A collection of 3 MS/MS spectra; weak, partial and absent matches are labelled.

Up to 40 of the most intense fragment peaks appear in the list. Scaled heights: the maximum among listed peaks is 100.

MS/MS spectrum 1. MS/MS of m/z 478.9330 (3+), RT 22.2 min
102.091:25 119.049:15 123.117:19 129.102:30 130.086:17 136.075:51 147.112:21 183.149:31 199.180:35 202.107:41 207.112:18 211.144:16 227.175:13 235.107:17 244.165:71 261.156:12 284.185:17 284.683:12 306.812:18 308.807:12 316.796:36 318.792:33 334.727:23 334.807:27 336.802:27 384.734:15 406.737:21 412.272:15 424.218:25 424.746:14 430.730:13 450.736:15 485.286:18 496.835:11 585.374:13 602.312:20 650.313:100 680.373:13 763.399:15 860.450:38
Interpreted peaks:
y1-H2O	129.102
y1-NH3	130.086
immonium Y	136.075
y1	147.112
a2	199.180
b2	227.175
y2	244.165
y6	602.312
Plausible peptides:
1. LIYAASTLDSGVPK (90%)
Modified residues: none; Monoisotopic mass: 1433.7766 Da; Explained intensity: 26%; Bond coverage: 4 of 13; Protein's organism: Mus musculus; Residues the ladder does not order: Y3-L8, D9-V12

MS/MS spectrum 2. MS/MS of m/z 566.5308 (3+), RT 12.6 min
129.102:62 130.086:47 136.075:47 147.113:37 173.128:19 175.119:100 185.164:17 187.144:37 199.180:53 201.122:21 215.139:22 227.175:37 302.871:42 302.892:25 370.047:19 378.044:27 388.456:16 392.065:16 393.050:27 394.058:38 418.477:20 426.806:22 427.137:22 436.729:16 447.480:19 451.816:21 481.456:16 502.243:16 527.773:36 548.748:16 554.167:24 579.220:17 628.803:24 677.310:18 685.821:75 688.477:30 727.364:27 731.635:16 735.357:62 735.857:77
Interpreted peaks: nothing assigned
Plausible peptides: unknown

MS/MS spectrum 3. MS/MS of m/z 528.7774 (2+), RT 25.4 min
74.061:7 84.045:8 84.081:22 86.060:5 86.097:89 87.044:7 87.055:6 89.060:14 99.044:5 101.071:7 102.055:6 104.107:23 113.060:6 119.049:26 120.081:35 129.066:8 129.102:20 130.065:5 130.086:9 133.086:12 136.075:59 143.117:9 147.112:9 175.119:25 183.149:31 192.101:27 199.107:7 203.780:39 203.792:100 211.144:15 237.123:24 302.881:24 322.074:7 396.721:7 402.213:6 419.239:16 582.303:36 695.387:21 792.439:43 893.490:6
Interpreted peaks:
immonium T	74.061
immonium L/I	86.097
immonium F	120.081
immonium Y	136.075
y1	175.119
int PL-CO	183.149
int TP	199.107
int PL	211.144
a2	237.123
y6²⁺	396.721
y3-NH3	402.213
y3	419.239
y4	582.303
y5	695.387
y6	792.439
y7	893.490
Plausible peptides:
1. YTPLYPFR (98%)
Modified residues: none; Monoisotopic mass: 1055.5440 Da; Explained intensity: 51%; Bond coverage: 6 of 7; Protein's organism: Mus musculus; Residues the ladder does not order: P6-F7

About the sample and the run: The sample under study is from Mus musculus. Conditions of this sample: treatment: IgG control pull-down. The digesting enzyme was trypsin. Acquisition details: instrument Q Exactive, fragmentation HCD.